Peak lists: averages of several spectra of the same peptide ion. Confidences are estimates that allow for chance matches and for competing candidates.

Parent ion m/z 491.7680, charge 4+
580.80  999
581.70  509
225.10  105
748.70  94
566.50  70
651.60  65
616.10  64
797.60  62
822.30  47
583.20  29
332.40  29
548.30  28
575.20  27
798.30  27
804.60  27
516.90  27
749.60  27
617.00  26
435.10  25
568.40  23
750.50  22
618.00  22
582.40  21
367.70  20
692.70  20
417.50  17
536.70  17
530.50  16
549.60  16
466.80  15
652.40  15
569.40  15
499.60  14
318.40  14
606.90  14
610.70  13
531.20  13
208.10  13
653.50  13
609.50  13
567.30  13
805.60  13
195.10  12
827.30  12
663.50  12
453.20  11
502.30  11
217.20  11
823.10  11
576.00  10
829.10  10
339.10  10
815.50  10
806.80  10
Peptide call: SHPFGHAVVAGVERYPLK
Match confidence: 0.99
Mods: none | Intensity explained: 55%
Annotation:
b2	225.10
b6^2	332.40
b7^2	367.70
y9^2	516.90
y10^2	566.50
b12^2 or y16^3	580.80
y11^2	616.10
y12^2	651.60
y14^2	748.70
b15^2	804.60
y15^2	822.30

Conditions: Species of origin: Schizosaccharomyces pombe. Tandem mass spectra were obtained by CID. Low-resolution MS/MS; allow 0.5 m/z on fragment masses.